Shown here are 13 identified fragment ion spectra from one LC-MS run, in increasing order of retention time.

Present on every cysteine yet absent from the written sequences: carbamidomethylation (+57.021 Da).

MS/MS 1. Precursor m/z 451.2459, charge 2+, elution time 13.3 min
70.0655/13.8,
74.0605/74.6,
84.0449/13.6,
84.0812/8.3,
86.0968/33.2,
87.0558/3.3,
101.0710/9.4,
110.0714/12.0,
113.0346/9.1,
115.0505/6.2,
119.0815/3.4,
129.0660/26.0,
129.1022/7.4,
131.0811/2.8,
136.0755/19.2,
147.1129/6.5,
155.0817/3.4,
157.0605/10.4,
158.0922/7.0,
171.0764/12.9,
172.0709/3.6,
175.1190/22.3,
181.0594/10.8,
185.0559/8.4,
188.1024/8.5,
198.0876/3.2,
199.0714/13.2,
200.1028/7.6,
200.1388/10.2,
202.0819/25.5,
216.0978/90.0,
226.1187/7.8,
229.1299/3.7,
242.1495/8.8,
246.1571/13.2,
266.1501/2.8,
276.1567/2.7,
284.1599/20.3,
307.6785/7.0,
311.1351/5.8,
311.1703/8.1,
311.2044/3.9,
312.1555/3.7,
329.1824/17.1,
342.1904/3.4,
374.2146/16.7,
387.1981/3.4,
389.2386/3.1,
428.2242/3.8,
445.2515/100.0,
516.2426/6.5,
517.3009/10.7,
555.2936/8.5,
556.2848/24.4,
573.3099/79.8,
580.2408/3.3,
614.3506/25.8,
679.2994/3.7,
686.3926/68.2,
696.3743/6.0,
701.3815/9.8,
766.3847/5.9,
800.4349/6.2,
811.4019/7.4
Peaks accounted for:
175.1190,y1
246.1571,y2
374.2146,y3
445.2515,y4
573.3099,y5
686.3926,y6
800.4349,y7
216.0978,b2
329.1824,b3
158.0922,y1-NH3
229.1299,y2-NH3
428.2242,y4-NH3
556.2848,y5-NH3
198.0876,b2-H2O
199.0714,b2-NH3
311.1703,b3-H2O
312.1555,b3-NH3
74.0605,a1
188.1024,a2
200.1028,internal-QA
242.1495,internal-LQ
84.0449,immonium Q-NH3
86.0968,immonium L/I
87.0558,immonium N
101.0710,immonium Q
Putative IDs:
1. TNLQAQAR: near certain, 99%
Theoretical neutral mass: 900.4777 Da
Error: -0.5 ppm
Share of listed intensity explained: 65%
Protein: GST (MEDL_23377, A0A8S3RSB2)
Organism: Mytilus edulis

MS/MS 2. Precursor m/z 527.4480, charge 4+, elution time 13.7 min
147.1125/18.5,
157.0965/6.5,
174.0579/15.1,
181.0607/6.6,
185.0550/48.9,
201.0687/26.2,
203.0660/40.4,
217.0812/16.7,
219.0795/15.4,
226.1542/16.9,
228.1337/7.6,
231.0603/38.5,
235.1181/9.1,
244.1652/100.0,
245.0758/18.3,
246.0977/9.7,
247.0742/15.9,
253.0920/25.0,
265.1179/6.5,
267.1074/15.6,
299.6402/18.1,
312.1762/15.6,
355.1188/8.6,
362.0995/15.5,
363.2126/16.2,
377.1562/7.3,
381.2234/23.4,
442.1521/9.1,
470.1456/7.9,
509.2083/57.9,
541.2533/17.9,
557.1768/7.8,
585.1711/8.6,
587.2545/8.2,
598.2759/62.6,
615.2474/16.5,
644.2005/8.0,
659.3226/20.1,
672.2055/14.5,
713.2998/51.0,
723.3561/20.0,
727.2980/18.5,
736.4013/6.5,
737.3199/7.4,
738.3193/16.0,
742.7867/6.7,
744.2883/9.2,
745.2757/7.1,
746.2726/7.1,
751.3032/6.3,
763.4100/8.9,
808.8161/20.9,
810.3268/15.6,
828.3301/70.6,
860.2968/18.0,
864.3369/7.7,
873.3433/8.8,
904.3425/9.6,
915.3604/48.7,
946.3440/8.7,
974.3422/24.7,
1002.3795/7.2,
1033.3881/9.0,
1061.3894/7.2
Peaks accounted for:
147.1125,y1
244.1652,y2
381.2234,y3
541.2533,y4
598.2759,y5
299.6402,y5²⁺
713.2998,y6
828.3301,y7
915.3604,y8
1002.3795,y9
751.3032,y13²⁺
808.8161,y14²⁺
873.3433,y15²⁺
247.0742,b2
362.0995,b3
226.1542,y2-H2O
363.2126,y3-H2O
810.3268,y7-H2O
742.7867,y13-NH3²⁺
864.3369,y15-H2O²⁺
219.0795,a2
185.0550,internal-SD-H2O
203.0660,internal-SD
217.0812,internal-DE-CO
231.0603,internal-DD
235.1181,internal-HP
245.0758,internal-DE
355.1188,internal-GCH
470.1456,internal-DGCH
Putative IDs:
1. MDDEDDRNNSSDDGCHPK: near certain, 99%
Theoretical neutral mass: 2105.7651 Da
Error: -1.0 ppm
Share of listed intensity explained: 62%
Protein: Apextrin C-terminal domain-containing protein (MEDL_28642, A0A8S3S184)
Organism: Mytilus edulis

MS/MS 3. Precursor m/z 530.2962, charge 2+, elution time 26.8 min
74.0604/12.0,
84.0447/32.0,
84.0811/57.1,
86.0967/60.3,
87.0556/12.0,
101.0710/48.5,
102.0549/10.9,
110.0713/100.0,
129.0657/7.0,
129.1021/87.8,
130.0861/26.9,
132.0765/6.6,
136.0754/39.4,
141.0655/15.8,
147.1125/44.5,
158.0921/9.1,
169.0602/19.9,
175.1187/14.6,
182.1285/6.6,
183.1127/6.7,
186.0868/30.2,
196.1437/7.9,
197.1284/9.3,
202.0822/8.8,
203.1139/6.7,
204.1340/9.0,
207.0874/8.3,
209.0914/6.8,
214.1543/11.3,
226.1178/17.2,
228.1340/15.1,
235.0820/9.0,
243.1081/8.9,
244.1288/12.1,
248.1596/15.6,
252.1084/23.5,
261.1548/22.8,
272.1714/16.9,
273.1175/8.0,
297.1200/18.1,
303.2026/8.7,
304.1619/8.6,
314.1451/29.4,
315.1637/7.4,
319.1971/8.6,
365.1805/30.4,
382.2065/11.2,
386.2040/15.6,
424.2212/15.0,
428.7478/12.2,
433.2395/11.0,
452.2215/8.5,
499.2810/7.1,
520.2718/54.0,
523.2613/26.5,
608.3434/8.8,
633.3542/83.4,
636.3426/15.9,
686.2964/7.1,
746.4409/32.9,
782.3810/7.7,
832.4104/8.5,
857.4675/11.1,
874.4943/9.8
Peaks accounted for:
147.1125,y1
248.1596,y2
319.1971,y3
433.2395,y4
520.2718,y5
633.3542,y6
746.4409,y7
874.4943,y8
186.0868,b2
314.1451,b3
129.1021,y1-H2O
130.0861,y1-NH3
857.4675,y8-NH3
428.7478,y8-H2O²⁺
169.0602,b2-NH3
297.1200,b3-NH3
158.0921,a2
273.1175,internal-SNA
315.1637,internal-ISN
386.2040,internal-ISNA
74.0604,immonium T
84.0447,immonium Q-NH3
84.0811,immonium K-NH3
86.0967,immonium L/I
87.0556,immonium N
101.0710,immonium Q
Putative IDs:
1. ANQIISNATK: very likely, 90%
Theoretical neutral mass: 1058.5720 Da
Error: +5.5 ppm
Share of listed intensity explained: 57%
Protein: Phosphoacetylglucosamine mutase (MEDL_64208, A0A8S3VCR9)
Organism: Mytilus edulis

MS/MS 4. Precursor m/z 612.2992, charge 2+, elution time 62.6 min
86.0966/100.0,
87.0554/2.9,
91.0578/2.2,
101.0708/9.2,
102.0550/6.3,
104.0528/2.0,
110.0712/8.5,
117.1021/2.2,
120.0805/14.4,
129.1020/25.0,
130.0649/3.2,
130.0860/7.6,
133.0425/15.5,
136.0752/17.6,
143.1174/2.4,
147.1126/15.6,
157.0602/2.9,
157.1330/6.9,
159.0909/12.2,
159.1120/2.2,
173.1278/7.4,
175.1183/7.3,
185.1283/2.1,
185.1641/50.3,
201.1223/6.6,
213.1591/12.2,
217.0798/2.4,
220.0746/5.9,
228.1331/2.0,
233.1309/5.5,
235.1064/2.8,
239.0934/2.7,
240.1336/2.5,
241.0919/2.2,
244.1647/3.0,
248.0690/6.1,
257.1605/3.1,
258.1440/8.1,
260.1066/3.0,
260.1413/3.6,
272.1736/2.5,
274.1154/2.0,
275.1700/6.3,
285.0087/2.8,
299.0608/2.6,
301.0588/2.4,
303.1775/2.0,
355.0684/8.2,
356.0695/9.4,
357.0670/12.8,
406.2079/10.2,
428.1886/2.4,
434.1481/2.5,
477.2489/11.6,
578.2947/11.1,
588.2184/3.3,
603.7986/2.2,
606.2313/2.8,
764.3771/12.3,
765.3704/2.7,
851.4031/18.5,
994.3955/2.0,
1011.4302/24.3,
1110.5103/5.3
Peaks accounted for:
147.1126,y1
275.1700,y2
406.2079,y3
477.2489,y4
578.2947,y5
764.3771,y6
851.4031,y7
1011.4302,y8
1110.5103,y9
213.1591,b2
129.1020,y1-H2O
130.0860,y1-NH3
257.1605,y2-H2O
258.1440,y2-NH3
994.3955,y8-NH3
185.1641,a2
220.0746,internal-CS-CO
248.0690,internal-CS
260.1066,internal-VC
274.1154,internal-SW
434.1481,internal-CSW
86.0966,immonium L/I
101.0708,immonium Q
104.0528,immonium M
133.0425,immonium C(cam)
159.0909,immonium W
Putative IDs:
1. IVCSWTAMQK: near certain, 99%
Theoretical neutral mass: 1222.5839 Da
Error: -0.0 ppm
Share of listed intensity explained: 68%

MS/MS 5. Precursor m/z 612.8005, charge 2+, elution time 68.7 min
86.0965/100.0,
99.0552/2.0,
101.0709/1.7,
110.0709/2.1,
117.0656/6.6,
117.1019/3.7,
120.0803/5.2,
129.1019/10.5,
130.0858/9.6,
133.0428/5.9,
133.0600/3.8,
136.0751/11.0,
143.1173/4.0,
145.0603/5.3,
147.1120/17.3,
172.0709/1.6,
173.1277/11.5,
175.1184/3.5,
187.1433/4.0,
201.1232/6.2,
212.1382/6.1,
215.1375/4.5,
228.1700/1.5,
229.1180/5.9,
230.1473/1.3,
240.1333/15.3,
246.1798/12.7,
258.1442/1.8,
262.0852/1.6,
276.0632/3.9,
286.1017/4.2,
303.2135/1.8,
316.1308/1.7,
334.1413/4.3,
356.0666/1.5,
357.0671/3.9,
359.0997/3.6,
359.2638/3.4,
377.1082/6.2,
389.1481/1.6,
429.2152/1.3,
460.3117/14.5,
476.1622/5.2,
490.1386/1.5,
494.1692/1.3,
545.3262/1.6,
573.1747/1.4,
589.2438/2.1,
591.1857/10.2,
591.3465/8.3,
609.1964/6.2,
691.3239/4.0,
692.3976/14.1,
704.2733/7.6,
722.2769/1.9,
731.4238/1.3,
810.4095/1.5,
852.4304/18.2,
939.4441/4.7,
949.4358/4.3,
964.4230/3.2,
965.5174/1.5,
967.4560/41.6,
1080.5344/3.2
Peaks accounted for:
147.1120,y1
246.1798,y2
359.2638,y3
460.3117,y4
591.3465,y5
692.3976,y6
852.4304,y7
967.4560,y8
1080.5344,y9
145.0603,b2
258.1442,b3
129.1019,y1-H2O
130.0858,y1-NH3
228.1700,y2-H2O
949.4358,y8-H2O
240.1333,b3-H2O
117.0656,a2
230.1473,a3
173.1277,internal-SI-CO
187.1433,internal-TI-CO
201.1232,internal-SI
215.1375,internal-TI
229.1180,internal-ID
262.0852,internal-CT
276.0632,internal-DC
316.1308,internal-TMT-H2O
334.1413,internal-TMT
359.0997,internal-DCT-H2O
377.1082,internal-DCT
389.1481,internal-IDC
494.1692,internal-CTMT
86.0965,immonium L/I
133.0428,immonium C(cam)
Putative IDs:
1. GSIDCTMTIVK: near certain, 99%
Theoretical neutral mass: 1223.5890 Da
Error: -2.1 ppm
Share of listed intensity explained: 76%
Protein: ADP/ATP translocase (MEDL_43957, A0A8S3TBB4)
Organism: Mytilus edulis

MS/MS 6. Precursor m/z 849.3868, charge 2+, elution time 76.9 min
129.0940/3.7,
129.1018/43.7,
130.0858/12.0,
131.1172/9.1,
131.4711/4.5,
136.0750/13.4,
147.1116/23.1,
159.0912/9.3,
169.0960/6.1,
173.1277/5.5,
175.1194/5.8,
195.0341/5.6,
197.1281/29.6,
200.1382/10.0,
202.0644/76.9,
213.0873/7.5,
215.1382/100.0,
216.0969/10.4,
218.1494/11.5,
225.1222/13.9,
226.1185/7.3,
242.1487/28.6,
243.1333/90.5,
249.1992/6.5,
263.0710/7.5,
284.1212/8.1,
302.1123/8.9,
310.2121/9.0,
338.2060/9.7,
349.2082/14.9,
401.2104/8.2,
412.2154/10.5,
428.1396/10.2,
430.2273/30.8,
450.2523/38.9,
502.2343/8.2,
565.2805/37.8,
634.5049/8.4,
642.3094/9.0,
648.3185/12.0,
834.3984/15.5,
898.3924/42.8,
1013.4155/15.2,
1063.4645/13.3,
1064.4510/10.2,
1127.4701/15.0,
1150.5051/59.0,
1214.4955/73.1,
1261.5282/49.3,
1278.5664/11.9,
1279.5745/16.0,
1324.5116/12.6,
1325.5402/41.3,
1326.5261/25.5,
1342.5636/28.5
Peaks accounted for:
147.1116,y1
349.2082,y3
450.2523,y4
565.2805,y5
898.3924,y7
1013.4155,y8
1127.4701,y9
1214.4955,y10
1342.5636,y11
243.1333,b2
129.1018,y1-H2O
130.0858,y1-NH3
648.3185,y6-CH4SO
834.3984,y7-CH4SO
1063.4645,y9-CH4SO
1325.5402,y11-NH3
225.1222,b2-H2O
338.2060,b3-H2O
215.1382,a2
216.0969,internal-QS
242.1487,internal-IQ
263.0710,internal-M(ox)D
302.1123,internal-DW
159.0912,immonium W
Putative IDs:
1. ELIQSNDWM(ox)DTTTK: near certain, 99%
Theoretical neutral mass: 1696.7614 Da
Error: -1.4 ppm
Share of listed intensity explained: 59%
Protein: MMEL1 (MEDL_17309, A0A8S3R7I6)
Organism: Mytilus edulis

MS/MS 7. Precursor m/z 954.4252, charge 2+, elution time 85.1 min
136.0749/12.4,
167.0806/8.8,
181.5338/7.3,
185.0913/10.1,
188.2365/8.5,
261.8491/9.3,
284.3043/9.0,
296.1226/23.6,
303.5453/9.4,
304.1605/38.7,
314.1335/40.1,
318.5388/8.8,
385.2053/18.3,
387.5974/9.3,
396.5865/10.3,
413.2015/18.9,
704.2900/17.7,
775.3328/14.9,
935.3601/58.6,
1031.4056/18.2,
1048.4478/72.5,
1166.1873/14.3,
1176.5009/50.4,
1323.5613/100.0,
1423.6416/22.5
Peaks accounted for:
304.1605,y2
704.2900,y6
775.3328,y7
935.3601,y8
1048.4478,y9
1176.5009,y10
1323.5613,y11
1031.4056,y9-NH3
167.0806,internal-PS-H2O
185.0913,internal-PS
296.1226,internal-PSE-H2O
314.1335,internal-PSE
413.2015,internal-PSEV
Putative IDs:
1. TAPSEVFQLCAGNNDER: very likely, 90%
Theoretical neutral mass: 1906.8479 Da
Error: -6.3 ppm
Share of listed intensity explained: 77%
Protein: ARHGAP22_24_25 (MEDL_7274, A0A8S3QBJ0)
Organism: Mytilus edulis

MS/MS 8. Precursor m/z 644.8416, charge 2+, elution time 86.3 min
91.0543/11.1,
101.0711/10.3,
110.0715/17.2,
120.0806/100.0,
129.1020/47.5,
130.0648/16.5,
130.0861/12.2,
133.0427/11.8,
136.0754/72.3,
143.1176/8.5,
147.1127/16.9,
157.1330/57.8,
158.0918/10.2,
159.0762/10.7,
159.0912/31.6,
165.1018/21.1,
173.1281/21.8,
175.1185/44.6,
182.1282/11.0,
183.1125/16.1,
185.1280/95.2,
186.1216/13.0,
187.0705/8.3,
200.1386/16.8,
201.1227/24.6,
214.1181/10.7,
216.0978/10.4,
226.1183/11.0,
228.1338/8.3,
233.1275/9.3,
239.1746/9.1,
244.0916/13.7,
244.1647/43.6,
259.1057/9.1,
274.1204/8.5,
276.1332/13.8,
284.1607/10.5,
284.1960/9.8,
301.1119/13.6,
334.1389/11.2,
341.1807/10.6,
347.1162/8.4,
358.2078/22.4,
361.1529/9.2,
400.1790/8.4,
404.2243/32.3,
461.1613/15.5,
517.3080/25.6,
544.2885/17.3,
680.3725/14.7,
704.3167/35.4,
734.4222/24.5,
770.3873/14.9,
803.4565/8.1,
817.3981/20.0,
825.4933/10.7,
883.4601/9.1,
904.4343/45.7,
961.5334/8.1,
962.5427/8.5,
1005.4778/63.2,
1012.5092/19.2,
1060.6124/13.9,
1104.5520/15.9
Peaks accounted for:
147.1127,y1
244.1647,y2
358.2078,y3
544.2885,y4
704.3167,y5
817.3981,y6
904.4343,y7
1005.4778,y8
1104.5520,y9
185.1280,b2
284.1960,b3
129.1020,y1-H2O
130.0861,y1-NH3
341.1807,y3-NH3
157.1330,a2
361.1529,internal-SLC
461.1613,internal-CWN
133.0427,immonium C(cam)
159.0912,immonium W
Putative IDs:
1. LAVTSLCWNPK: near certain, 99%
Theoretical neutral mass: 1287.6645 Da
Error: +3.2 ppm
Share of listed intensity explained: 43%
Protein: DNAI1 (MEDL_55957, A0A8S3UJ48)
Organism: Mytilus edulis

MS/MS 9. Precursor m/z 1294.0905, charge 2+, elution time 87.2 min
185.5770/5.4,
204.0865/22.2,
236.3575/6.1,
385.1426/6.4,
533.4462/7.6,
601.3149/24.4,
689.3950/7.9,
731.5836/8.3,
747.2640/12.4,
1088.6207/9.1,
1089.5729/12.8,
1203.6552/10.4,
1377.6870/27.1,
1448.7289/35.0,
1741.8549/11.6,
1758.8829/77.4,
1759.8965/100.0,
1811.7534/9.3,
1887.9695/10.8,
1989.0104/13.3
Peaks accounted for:
689.3950,y6
1088.6207,y10
1203.6552,y11
1377.6870,y13
1448.7289,y14
1758.8829,y17
1887.9695,y18
1989.0104,y19
1741.8549,y17-NH3
1759.8965,y17+i
Putative IDs:
1. SCFGM(ox)TEPNVASSDATNIQSSIVR: very likely, 90%
Theoretical neutral mass: 2586.1690 Da
Error: -1.0 ppm
Share of listed intensity explained: 72%

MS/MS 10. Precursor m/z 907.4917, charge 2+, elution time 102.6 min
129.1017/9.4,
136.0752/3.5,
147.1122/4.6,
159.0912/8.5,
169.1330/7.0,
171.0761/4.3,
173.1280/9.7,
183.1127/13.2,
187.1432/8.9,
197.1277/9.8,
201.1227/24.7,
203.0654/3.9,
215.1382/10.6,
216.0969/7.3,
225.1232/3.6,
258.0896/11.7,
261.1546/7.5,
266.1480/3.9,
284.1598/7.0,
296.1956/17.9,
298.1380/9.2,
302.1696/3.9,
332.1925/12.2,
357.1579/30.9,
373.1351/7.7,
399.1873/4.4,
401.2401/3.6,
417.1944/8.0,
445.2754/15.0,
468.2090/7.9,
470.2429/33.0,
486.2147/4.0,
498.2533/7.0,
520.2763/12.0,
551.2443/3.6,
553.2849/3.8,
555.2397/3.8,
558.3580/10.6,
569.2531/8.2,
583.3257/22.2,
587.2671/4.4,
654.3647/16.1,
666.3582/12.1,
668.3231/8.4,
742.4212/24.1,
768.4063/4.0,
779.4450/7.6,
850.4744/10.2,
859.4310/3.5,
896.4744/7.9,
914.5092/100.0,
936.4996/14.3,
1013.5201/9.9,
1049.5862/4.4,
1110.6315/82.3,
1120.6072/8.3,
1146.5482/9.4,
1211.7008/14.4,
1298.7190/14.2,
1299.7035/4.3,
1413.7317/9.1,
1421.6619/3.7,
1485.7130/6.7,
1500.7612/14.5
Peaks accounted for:
147.1122,y1
261.1546,y2
332.1925,y3
445.2754,y4
558.3580,y5
914.5092,y8
1110.6315,y10
1298.7190,y12
1413.7317,y13
1500.7612,y14
201.1227,b2
401.2401,b4
129.1017,y1-H2O
183.1127,b2-H2O
296.1956,b3-H2O
498.2533,b5-H2O
173.1280,a2
169.1330,internal-PV-CO
187.1432,internal-TL-CO
197.1277,internal-PV
203.0654,internal-SD
215.1382,internal-TL
258.0896,internal-PC
284.1598,internal-TLS-H2O
302.1696,internal-TLS
357.1579,internal-VPC
417.1944,internal-TLSD
470.2429,internal-PCVL
583.3257,internal-PCVLL
654.3647,internal-PCVLLA
666.3582,internal-PVPCVL
Putative IDs:
1. VTLSDSTPVPCVLLANK: near certain, 99%
Theoretical neutral mass: 1812.9655 Da
Error: +1.8 ppm
Share of listed intensity explained: 69%

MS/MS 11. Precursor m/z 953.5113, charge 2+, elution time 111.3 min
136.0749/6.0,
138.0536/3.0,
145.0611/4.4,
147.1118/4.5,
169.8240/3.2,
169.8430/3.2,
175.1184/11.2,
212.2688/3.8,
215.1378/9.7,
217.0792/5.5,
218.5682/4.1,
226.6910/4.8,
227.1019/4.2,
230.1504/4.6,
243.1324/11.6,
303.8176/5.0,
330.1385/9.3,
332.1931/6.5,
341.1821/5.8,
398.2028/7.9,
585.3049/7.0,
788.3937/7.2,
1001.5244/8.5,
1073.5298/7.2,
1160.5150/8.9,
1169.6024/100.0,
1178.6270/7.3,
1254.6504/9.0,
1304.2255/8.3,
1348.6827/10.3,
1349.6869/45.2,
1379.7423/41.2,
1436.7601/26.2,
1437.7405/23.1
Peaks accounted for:
175.1184,y1
1169.6024,y10
585.3049,y10²⁺
1379.7423,y12
1436.7601,y13
243.1324,b2
215.1378,a2
Putative IDs:
1. IEINGPLPANVEAQVWR: very likely, 90%
Theoretical neutral mass: 1905.0108 Da
Error: -1.5 ppm
Share of listed intensity explained: 48%

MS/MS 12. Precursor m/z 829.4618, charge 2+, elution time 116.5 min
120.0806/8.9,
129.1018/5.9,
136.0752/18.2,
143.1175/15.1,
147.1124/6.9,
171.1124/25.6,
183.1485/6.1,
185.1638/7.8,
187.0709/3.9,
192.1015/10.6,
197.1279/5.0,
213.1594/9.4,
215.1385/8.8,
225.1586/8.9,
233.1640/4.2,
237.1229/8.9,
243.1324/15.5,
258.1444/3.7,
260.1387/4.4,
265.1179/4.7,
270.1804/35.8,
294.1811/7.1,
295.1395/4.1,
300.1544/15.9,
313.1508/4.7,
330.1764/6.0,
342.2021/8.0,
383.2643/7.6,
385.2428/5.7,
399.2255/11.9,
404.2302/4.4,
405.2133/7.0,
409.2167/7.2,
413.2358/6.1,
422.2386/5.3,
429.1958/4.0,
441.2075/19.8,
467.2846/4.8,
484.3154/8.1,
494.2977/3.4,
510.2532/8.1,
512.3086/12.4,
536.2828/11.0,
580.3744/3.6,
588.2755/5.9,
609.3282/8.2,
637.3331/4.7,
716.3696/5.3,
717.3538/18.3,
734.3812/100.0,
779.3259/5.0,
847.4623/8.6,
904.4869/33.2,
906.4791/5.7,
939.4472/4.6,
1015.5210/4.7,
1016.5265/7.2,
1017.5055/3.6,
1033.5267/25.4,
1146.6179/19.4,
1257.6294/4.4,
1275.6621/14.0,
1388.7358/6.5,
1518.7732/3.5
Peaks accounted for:
147.1124,y1
294.1811,y2
422.2386,y3
536.2828,y4
637.3331,y5
734.3812,y6
847.4623,y7
904.4869,y8
1033.5267,y9
1146.6179,y10
1275.6621,y11
1388.7358,y12
171.1124,b2
270.1804,b3
383.2643,b4
512.3086,b5
129.1018,y1-H2O
404.2302,y3-H2O
405.2133,y3-NH3
716.3696,y6-H2O
717.3538,y6-NH3
1015.5210,y9-H2O
1257.6294,y11-H2O
494.2977,b5-H2O
143.1175,a2
484.3154,a5
185.1638,internal-IV-CO
187.0709,internal-EG
213.1594,internal-IV
215.1385,internal-LE-CO
243.1324,internal-LE
295.1395,internal-PTN-H2O
300.1544,internal-IEG
313.1508,internal-PTN
342.2021,internal-VLE
413.2358,internal-IEGL
429.1958,internal-EIEG
441.2075,internal-PTNQ
588.2755,internal-PTNQF
120.0806,immonium F
Putative IDs:
1. GIVLEIEGLPTNQFK: near certain, 99%
Theoretical neutral mass: 1656.9087 Da
Error: +0.2 ppm
Share of listed intensity explained: 77%
Protein: Ras GTPase-activating-like protein IQGAP1,Ras GTPase-activating-like protein IQGAP3,Ras GTPase-activating-like protein IQGAP2 (MEDL_30399, A0A8S3S8P5)
Organism: Mytilus edulis

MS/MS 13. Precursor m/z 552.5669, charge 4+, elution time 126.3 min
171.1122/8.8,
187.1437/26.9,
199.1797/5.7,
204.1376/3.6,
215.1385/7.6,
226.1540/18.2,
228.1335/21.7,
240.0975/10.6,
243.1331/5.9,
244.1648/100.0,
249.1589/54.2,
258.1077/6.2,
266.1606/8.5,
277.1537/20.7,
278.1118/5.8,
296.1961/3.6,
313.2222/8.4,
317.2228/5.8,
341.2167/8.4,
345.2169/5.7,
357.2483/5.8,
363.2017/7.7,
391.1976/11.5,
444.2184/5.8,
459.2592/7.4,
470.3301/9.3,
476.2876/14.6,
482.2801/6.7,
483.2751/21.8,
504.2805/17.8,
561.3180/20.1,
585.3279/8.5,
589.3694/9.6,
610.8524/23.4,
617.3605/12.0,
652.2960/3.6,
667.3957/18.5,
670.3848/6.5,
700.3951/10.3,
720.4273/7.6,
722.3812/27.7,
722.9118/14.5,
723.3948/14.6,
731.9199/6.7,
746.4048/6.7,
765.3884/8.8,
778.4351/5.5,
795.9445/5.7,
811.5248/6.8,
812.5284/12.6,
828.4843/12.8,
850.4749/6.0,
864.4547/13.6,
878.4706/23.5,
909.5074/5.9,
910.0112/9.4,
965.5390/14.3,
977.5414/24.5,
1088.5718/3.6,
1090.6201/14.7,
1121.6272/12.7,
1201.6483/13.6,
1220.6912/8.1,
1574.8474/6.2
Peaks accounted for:
244.1648,y2
357.2483,y3
470.3301,y4
828.4843,y7
965.5390,y8
483.2751,y8²⁺
1121.6272,y10
561.3180,y10²⁺
1220.6912,y11
610.8524,y11²⁺
667.3957,y12²⁺
795.9445,y14²⁺
909.5074,y17²⁺
277.1537,b2
504.2805,b5
617.3605,b6
746.4048,b7
226.1540,y2-H2O
722.9118,y13-NH3²⁺
249.1589,a2
476.2876,a5
589.3694,a6
171.1122,internal-LG
215.1385,internal-LE-CO
228.1335,internal-LGG
240.0975,internal-EQ-H2O
243.1331,internal-LE
258.1077,internal-EQ
266.1606,internal-HK
341.2167,internal-QLV
910.0112,y17²⁺+i
Putative IDs:
1. YLLGGLEQLVGVHKDDLLPK: near certain, 99%
Theoretical neutral mass: 2206.2362 Da
Error: +1.1 ppm
Share of listed intensity explained: 61%
Protein: Eukaryotic translation initiation factor 5 (MEDL_11671, A0A8S3QMP5)
Organism: Mytilus edulis

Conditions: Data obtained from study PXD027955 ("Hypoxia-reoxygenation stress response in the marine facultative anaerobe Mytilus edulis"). The specimen is from Mytilus edulis. Sample conditions: material: digestive gland mitochondria; extract: phosphoprotein enrichment; treatment: normoxic control. The protease used was trypsin. Mass spectrometer: Q Exactive.